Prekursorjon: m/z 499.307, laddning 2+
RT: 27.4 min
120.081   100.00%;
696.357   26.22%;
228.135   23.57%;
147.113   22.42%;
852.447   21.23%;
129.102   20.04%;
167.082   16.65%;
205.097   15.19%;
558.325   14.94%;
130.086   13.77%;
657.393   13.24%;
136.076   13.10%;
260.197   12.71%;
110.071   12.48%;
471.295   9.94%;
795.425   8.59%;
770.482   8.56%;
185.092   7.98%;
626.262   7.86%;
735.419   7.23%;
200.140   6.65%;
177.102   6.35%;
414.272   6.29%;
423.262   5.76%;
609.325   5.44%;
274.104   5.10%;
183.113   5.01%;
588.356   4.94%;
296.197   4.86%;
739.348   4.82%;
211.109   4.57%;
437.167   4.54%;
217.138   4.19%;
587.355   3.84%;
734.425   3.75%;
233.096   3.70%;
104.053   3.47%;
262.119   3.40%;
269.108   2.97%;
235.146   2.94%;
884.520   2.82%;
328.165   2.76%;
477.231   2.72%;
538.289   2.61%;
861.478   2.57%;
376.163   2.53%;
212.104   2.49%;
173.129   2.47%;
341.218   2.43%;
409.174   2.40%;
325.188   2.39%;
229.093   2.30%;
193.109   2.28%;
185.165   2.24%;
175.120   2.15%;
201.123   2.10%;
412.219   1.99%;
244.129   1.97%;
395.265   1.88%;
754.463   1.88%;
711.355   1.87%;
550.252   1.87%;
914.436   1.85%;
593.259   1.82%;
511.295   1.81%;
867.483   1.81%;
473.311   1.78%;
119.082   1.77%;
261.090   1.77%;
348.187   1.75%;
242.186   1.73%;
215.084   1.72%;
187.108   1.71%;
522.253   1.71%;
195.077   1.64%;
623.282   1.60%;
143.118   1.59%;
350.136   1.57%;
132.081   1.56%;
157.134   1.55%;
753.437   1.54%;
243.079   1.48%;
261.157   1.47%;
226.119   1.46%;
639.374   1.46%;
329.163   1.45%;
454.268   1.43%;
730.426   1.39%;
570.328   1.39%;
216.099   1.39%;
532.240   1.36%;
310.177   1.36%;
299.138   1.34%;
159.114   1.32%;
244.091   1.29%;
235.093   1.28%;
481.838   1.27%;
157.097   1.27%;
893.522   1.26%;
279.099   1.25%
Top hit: LNIVSPNLK
P(correct): 0.99
Theoretical neutral mass: 996.5968 Da; Explained intensity: 30%; Backbone bonds with an ion: 7 of 8; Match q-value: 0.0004; Stretches of unproven order: P6-N7
What each peak is: 147.11 is y1, 260.20 is y2, 471.30 is y4, 558.33 is y5, 657.39 is y6, 770.48 is y7, 884.52 is y8, 228.14 is b2, 341.22 is b3, 129.10 is y1-H2O, 130.09 is y1-NH3, 242.19 is y2-H2O, 454.27 is y4-NH3, 211.11 is b2-NH3, 423.26 is b4-NH3, 200.14 is a2, 299.14 is int. SPN, 325.19 is int. PNL, 412.22 is int. SPNL

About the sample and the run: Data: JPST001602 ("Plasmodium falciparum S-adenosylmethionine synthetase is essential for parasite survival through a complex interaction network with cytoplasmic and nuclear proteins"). The sample: organism: Plasmodium falciparum; strain: NF54; extract: streptavidin pull-down of biotinylated proteins; method: nanoLC-MS/MS Orbitrap Exploris 480 DDA positive mode. Protease: trypsin. Precursor fragmentation: HCD.